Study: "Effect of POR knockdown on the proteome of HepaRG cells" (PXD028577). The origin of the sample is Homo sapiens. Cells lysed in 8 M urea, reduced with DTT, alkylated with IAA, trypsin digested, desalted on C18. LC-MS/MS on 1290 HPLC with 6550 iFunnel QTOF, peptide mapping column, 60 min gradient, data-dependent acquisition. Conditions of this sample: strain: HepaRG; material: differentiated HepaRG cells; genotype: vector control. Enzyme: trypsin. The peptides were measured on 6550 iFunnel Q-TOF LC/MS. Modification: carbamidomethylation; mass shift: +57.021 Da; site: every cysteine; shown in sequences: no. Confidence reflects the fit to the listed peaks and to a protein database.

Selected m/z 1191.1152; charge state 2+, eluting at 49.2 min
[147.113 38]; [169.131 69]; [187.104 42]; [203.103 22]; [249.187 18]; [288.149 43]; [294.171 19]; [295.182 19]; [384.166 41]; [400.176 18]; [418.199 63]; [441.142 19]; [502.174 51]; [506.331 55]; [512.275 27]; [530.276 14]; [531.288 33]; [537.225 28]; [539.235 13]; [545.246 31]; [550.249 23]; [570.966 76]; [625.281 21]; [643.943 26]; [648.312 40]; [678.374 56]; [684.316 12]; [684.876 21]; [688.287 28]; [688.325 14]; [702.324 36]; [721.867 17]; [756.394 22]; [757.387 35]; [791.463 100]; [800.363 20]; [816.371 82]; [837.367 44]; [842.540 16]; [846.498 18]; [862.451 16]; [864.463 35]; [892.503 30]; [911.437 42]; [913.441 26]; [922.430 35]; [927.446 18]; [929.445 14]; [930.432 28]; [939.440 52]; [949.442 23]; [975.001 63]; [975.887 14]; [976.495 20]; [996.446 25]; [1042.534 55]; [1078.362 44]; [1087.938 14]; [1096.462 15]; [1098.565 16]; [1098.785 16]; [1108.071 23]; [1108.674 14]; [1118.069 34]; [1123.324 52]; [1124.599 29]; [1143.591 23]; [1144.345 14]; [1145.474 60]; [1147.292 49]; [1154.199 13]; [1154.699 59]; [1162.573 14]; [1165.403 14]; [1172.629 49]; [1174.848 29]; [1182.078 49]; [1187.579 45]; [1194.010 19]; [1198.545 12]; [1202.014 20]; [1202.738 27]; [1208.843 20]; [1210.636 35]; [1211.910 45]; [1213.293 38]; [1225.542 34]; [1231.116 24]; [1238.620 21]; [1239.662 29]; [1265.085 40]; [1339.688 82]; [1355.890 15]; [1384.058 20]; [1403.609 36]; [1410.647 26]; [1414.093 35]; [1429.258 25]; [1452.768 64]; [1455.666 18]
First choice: SVTELNGDIITNTMTLGDIVFK - near certain, 99%
Chemical formula: C104H173N25O36S
Calculated mass: 2380.2196 Da
Precursor error: -1.6 ppm
Matched intensity: 26%
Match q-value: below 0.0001
Precursor neutral mass: 2380.216 Da
Order not fixed by the main ion series: S1-V2, E4-L5, N6-D8, T13-M14, G17-D18, I19-F21
Ion assignments:
147.11,y(1)
506.33,y(4)
678.37,y(6)
791.46,y(7)
892.50,y(8)
1124.60,y(10)
1238.62,y(11)
1339.69,y(12)
1452.77,y(13)
187.10,b(2)
288.15,b(3)
530.28,b(5)
816.37,b(8)
929.45,b(9)
1042.53,b(10)
1143.59,b(11)
512.28,b(5)-18
684.32,b(7)-17
911.44,b(9)-18